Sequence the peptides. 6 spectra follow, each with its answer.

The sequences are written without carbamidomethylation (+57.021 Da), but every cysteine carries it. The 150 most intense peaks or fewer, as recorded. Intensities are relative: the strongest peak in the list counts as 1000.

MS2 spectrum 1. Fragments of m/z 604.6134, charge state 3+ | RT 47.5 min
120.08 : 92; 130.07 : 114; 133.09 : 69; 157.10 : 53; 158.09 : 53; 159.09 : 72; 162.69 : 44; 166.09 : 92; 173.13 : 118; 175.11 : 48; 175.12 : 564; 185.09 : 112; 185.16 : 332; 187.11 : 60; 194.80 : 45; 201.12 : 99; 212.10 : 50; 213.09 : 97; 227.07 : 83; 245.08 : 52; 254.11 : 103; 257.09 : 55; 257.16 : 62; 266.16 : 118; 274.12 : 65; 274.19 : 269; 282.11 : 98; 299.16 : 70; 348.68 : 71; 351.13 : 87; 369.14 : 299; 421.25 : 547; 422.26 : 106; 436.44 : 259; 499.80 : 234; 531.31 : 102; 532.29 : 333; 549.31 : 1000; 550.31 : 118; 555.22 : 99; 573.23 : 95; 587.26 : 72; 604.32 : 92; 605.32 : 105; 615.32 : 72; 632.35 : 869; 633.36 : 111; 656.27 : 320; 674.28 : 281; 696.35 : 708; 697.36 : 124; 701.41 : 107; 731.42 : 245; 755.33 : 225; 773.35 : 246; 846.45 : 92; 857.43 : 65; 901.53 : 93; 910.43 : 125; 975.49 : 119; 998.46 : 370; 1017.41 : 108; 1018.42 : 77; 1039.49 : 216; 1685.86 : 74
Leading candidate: DPSSWTVEDVM(+15.99)QFVR
Chance of being right: 99%
Molecular formula: C79H118N20O27S
Annotation:
Imm-F 120.08
y1-NH3 158.09
Imm-W 159.09
internal TV-CO 173.13
y1 175.12
a2 185.09
internal TV 201.12
b2 213.09
internal ED-H2O 227.07
internal ED 245.08
y2-NH3 257.16
internal SW 274.12
y2 274.19
b3-H2O 282.11
y5^2 348.68
b4-H2O 369.14
y3 421.25
y3 iso1 422.26
y4-NH3 532.29
y4 549.31
y4 iso1 550.31
b5-H2O 555.22
b5 573.23
y5-CH4SO 632.35
y5-CH4SO iso1 633.36
b6-H2O 656.27
b6 674.28
y5 696.35
y5 iso1 697.36
y6-CH4SO 731.42
b7-H2O 755.33
b7 773.35
y7-CH4SO 846.45
y8-CH4SO 975.49
b9 1017.41
y8 1039.49

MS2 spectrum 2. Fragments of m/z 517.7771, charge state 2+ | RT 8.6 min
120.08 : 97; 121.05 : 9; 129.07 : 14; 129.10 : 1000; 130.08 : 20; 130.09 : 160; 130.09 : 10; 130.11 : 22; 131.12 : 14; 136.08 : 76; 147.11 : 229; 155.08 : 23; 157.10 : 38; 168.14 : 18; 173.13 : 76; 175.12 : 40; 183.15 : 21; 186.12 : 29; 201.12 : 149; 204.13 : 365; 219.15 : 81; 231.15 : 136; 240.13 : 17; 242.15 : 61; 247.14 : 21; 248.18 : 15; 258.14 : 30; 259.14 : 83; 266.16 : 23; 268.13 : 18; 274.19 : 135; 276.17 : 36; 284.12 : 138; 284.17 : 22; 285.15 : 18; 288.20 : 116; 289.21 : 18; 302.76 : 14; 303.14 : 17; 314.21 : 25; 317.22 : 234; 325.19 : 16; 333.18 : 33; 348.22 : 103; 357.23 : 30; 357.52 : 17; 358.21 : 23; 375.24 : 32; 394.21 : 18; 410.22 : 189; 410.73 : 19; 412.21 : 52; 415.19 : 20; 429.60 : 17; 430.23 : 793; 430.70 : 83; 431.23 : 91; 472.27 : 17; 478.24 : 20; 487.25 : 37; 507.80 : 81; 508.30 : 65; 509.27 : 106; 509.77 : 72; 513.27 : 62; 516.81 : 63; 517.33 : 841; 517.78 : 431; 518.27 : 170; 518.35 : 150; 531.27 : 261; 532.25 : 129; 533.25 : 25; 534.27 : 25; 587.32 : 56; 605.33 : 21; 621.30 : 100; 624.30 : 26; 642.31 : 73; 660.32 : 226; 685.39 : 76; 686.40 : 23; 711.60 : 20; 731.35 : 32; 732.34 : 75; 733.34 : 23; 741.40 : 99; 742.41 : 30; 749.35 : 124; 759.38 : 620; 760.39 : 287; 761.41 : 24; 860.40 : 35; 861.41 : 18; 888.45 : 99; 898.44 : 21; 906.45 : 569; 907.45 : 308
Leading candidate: KFVETPGQ(+0.98)K
Chance of being right: 99%
Molecular formula: C47H75N11O15
Annotation:
Imm-F 120.08
y1-H2O 129.10
y1-NH3 130.09
y1 147.11
internal PG 155.08
internal FV-CO 219.15
internal FV 247.14
a2 248.18
y2-H2O 258.14
b2-NH3 259.14
b2 276.17
internal PGQ(+0.98) 284.12
y3 333.18
b3-H2O 357.23
b3-NH3 358.21
b3 375.24
y4-H2O 412.21
y4 430.23
y4 iso1 431.23
b4-NH3 487.25
precursor-NH3^2 509.27
precursor-NH3^2 iso1 509.77
y5-H2O 513.27
precursor^2 517.78
y5 531.27
b5-H2O 587.32
b5 605.33
y6-H2O 642.31
y6 660.32
y7 759.38
y7 iso1 760.39
b8 888.45
y8 906.45
y8 iso1 907.45

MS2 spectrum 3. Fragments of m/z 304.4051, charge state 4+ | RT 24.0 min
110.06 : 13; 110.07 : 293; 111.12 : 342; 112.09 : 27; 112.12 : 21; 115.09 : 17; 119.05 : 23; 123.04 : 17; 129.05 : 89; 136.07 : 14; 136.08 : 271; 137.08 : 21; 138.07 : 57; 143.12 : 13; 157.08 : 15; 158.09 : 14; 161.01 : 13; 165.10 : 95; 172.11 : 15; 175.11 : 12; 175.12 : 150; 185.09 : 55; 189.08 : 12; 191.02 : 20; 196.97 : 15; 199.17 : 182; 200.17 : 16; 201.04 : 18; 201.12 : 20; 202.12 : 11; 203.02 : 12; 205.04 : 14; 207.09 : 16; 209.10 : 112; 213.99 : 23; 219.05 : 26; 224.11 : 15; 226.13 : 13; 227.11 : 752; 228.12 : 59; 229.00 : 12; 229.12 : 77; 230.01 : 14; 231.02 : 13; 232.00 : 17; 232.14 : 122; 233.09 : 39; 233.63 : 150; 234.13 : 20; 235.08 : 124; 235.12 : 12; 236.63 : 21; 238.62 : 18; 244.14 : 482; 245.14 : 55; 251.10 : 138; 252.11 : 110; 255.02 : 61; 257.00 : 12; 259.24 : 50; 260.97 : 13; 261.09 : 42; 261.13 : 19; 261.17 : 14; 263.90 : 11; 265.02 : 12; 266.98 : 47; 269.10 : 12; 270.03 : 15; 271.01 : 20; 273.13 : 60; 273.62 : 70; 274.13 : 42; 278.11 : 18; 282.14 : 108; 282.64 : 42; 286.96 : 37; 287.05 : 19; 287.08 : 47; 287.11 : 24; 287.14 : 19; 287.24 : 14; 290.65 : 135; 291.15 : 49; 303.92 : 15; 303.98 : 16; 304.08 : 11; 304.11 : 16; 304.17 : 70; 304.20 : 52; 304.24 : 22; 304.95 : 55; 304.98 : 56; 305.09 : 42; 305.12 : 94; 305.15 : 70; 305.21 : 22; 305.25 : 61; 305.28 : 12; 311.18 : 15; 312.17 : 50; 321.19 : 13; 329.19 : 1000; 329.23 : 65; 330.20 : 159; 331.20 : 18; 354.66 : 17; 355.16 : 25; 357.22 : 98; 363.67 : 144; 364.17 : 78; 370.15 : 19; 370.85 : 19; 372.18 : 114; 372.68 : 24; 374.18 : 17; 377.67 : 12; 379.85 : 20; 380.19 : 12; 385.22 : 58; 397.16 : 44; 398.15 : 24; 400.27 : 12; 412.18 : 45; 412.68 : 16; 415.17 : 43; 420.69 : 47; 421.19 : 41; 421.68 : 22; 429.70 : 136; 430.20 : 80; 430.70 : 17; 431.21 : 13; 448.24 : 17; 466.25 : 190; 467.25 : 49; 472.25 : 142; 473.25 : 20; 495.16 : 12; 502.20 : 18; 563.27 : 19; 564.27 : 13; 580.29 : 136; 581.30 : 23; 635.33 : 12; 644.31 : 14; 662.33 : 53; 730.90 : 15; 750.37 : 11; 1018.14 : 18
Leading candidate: SRIDYNHPGR
Chance of being right: 99%
Molecular formula: C51H79N19O16
Annotation:
Imm-H 110.07
Imm-R-NH3 112.09
Imm-Y 136.08
Imm-Y iso1 137.08
y1-NH3 158.09
y3^2 165.10
y1 175.12
internal ID-CO 201.12
internal NH-CO 224.11
b2-H2O 226.13
b2-NH3 227.11
b2-NH3 iso1 228.12
internal ID 229.12
y2 232.14
y4^2 233.63
y4^2 iso1 234.13
internal HP 235.12
b4^2 236.63
b2 244.14
b2 iso1 245.14
internal NH 252.11
internal YN 278.11
y5-NH3^2 282.14
y5-NH3^2 iso1 282.64
y5^2 290.65
y5^2 iso1 291.15
y3-H2O 311.18
y3-NH3 312.17
y3 329.19
a3 329.23
y3 iso1 330.20
y3 iso2 331.20
b3 357.22
y6-NH3^2 363.67
y6-NH3^2 iso1 364.17
y6^2 372.18
y6^2 iso1 372.68
internal RID 385.22
internal YNH 415.17
y7-H2O^2 420.69
y7-NH3^2 421.19
y7-NH3^2 iso1 421.68
y7^2 429.70
y7^2 iso1 430.20
y7^2 iso2 430.70
y4-H2O 448.24
y4 466.25
y4 iso1 467.25
b4 472.25
b4 iso1 473.25
y5-NH3 563.27
y5-NH3 iso1 564.27
y5 580.29
y5 iso1 581.30

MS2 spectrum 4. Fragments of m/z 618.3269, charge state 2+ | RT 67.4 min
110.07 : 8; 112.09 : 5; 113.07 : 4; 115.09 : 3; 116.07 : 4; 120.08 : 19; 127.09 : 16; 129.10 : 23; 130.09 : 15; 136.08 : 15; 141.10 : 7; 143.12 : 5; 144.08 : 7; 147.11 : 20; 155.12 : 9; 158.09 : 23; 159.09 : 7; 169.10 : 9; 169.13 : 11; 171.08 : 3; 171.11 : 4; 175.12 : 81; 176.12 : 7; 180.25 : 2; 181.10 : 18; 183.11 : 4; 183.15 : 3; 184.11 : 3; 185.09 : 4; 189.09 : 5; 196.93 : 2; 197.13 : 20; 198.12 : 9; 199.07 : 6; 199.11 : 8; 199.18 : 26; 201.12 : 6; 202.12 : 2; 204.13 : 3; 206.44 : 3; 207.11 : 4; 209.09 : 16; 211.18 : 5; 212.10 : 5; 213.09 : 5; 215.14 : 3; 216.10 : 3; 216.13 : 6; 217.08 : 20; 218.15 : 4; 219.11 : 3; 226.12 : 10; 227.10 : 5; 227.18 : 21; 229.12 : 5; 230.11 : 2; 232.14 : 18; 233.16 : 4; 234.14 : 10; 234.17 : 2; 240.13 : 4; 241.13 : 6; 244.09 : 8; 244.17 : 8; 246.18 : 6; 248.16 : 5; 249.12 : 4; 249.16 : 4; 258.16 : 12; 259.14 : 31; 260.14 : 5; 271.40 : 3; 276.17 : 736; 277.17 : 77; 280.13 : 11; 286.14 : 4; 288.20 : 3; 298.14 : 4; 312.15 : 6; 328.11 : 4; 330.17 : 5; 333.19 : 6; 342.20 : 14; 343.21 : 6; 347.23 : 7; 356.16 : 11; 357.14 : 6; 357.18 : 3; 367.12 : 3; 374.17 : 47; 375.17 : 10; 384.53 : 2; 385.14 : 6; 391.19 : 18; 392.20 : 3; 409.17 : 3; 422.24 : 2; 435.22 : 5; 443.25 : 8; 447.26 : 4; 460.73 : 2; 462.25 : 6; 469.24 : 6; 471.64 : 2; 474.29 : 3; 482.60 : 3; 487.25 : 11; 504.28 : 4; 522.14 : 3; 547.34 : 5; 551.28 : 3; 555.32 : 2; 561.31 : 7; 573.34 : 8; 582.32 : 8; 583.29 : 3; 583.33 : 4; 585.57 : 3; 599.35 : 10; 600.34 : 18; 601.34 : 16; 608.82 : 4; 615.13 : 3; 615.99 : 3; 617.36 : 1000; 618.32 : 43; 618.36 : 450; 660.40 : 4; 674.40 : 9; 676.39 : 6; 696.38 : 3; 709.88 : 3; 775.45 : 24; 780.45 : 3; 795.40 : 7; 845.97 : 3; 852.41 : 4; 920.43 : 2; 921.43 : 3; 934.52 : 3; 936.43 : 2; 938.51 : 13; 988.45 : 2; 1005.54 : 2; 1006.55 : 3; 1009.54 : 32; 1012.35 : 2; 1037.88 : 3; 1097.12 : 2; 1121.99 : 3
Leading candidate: (+42.01)-SPAYTLVWTR
Chance of being right: 99%
Molecular formula: C58H86N14O16
Annotation:
Imm-R-NH3 112.09
Imm-Y 136.08
internal PA-CO 141.10
y1-NH3 158.09
Imm-W 159.09
internal PA 169.10
y1 175.12
y1 iso1 176.12
internal TL-H2O 197.13
a2 199.11
b2-H2O 209.09
internal TL 215.14
b2 227.10
y2-H2O 258.16
y2-NH3 259.14
y2-NH3 iso1 260.14
y2 276.17
y2 iso1 277.17
b3-H2O 280.13
b3 298.14
y3 462.25
y4 561.31
precursor^2 618.32
y5 674.40
y6 775.45
y7 938.51
y8 1009.54

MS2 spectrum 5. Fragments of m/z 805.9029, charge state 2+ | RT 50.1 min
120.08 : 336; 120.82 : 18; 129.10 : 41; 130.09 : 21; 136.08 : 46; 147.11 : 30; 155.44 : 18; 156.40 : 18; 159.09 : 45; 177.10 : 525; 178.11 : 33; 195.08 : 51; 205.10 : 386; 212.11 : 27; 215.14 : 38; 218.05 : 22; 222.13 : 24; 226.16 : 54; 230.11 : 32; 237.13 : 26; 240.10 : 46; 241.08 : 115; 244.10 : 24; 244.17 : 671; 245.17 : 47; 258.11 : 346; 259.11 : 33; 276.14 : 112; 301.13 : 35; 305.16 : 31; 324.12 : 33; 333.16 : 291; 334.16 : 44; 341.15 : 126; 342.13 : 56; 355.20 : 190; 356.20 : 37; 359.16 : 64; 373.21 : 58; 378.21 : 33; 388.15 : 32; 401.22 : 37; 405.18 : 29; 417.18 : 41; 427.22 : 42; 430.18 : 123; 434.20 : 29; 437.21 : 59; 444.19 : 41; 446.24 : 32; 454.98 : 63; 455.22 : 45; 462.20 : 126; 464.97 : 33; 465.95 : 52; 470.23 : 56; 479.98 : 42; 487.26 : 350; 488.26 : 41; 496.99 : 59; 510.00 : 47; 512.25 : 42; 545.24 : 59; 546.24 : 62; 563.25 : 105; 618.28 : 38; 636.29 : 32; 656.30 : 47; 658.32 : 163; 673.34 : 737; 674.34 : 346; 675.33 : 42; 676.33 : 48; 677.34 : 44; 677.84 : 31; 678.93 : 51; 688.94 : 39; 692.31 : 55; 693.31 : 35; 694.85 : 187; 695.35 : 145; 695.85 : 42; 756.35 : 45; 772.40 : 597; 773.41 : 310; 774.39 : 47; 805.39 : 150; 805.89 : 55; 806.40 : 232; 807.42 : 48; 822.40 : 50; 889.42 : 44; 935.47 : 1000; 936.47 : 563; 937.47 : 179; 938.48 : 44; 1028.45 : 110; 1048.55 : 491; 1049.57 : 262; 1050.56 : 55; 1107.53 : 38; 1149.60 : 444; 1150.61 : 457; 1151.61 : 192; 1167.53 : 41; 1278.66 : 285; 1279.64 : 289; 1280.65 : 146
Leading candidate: GFQETLYVWNEPK
Chance of being right: 99%
Molecular formula: C76H107N17O22
Annotation:
Imm-F 120.08
y1-H2O 129.10
y1-NH3 130.09
Imm-Y 136.08
y1 147.11
Imm-W 159.09
a2 177.10
a2 iso1 178.11
b2 205.10
internal TL 215.14
y2-H2O 226.16
internal QE-CO 230.11
internal QE-H2O 240.10
internal NE 244.10
y2 244.17
y2 iso1 245.17
internal QE 258.11
internal QE iso1 259.11
internal FQ 276.14
internal WN 301.13
a3 305.16
b3 333.16
b3 iso1 334.16
internal NEP 341.15
y3-H2O 355.20
y3-H2O iso1 356.20
internal QET 359.16
y3 373.21
internal WNE 430.18
a4 434.20
b4-H2O 444.19
b4 462.20
y4-NH3 470.23
y4 487.26
y4 iso1 488.26
b5-H2O 545.24
b5 563.25
y5-NH3 656.30
b6-H2O 658.32
y5 673.34
y5 iso1 674.34
b6 676.33
y11-H2O^2 694.85
y11-H2O^2 iso1 695.35
y11-H2O^2 iso2 695.85
y6 772.40
y6 iso1 773.41
y7 935.47
y7 iso1 936.47
y7 iso2 937.47
y7 iso3 938.48
y8 1048.55
b9-NH3 1107.53
y9 1149.60
y9 iso1 1150.61
y9 iso2 1151.61
y10 1278.66

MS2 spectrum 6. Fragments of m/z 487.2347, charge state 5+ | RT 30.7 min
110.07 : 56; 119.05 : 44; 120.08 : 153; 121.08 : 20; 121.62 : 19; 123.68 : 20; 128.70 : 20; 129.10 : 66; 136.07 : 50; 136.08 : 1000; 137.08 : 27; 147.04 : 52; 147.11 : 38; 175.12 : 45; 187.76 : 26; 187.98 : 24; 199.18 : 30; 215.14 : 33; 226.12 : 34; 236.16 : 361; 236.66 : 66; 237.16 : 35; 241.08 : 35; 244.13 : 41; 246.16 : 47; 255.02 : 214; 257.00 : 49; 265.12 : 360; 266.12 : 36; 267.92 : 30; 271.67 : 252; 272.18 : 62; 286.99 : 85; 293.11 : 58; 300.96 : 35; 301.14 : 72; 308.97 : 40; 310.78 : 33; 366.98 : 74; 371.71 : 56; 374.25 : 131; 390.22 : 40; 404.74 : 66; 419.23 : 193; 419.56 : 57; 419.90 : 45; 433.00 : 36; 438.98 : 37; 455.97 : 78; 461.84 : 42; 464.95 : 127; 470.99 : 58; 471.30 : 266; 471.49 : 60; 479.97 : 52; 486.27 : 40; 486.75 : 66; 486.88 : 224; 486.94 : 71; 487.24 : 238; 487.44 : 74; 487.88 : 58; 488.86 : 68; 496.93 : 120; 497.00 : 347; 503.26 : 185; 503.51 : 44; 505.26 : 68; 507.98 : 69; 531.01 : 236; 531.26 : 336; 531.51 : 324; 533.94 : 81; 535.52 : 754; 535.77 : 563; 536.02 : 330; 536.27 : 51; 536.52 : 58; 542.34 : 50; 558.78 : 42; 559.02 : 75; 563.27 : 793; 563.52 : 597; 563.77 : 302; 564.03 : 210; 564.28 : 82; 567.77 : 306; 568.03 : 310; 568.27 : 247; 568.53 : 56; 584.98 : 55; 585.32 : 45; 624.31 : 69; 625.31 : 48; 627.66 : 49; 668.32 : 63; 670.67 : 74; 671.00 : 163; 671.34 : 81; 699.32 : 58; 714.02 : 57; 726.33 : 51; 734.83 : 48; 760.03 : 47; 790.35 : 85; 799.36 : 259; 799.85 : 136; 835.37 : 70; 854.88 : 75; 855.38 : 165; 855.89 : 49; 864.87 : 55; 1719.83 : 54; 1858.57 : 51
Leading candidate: YEEEERPNEIREDAEAPKAR isolated at M+1
Chance of being right: 90%
Molecular formula: C101H159N31O39
Annotation:
Imm-Y 136.08
Imm-Y iso1 137.08
y1 175.12
y4^2 236.16
y4^2 iso1 236.66
y4^2 iso2 237.16
y2 246.16
a2 265.12
a2 iso1 266.12
y5^2 271.67
y5^2 iso1 272.18
b2 293.11
y7^2 371.71
y3 374.25
y11^3 419.23
y11^3 iso1 419.56
y11^3 iso2 419.90
y4 471.30
y5 542.34
y16^3 627.66
y17^3 670.67
y17^3 iso1 671.00
y17^3 iso2 671.34

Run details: The sample is from Homo sapiens. Enzymatic digestion was performed using trypsin. These are HCD spectra.